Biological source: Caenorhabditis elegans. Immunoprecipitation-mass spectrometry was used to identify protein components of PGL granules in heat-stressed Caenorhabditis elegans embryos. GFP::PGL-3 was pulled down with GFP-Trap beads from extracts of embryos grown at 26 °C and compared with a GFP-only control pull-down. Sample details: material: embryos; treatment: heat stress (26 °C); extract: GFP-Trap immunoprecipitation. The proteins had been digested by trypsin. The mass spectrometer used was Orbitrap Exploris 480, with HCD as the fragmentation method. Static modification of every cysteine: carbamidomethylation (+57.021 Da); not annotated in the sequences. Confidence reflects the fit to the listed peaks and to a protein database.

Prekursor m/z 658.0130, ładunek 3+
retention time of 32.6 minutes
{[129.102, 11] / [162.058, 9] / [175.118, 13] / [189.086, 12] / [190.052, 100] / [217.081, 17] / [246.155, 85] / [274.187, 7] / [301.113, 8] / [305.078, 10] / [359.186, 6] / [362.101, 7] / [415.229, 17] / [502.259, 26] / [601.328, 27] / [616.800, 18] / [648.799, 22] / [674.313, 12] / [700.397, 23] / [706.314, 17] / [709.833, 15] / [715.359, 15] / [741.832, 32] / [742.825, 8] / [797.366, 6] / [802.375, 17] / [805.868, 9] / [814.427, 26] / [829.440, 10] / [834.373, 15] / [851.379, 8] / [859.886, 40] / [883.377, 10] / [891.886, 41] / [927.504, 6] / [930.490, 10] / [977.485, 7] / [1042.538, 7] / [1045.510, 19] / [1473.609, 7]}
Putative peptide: SEIKEQVLDTEVVSGPNK, 99%
Modified residues: none
Calculated mass: 1971.0161 Da
Precursor mass error: +0.6 ppm
Explained intensity: 30%
Bonds covered: 10 of 17
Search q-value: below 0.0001
Measured neutral mass: 1971.017 Da
Ions assigned:
y1-H2O+: 129.102
a2+: 189.086
b2+: 217.081
y4+: 415.229
y5+: 502.259
y6+: 601.328
y7+: 700.397
b6+: 715.359
b7+: 814.427
y8+: 829.440
b8+: 927.504
y9+: 930.490
b9+: 1042.538
y10+: 1045.510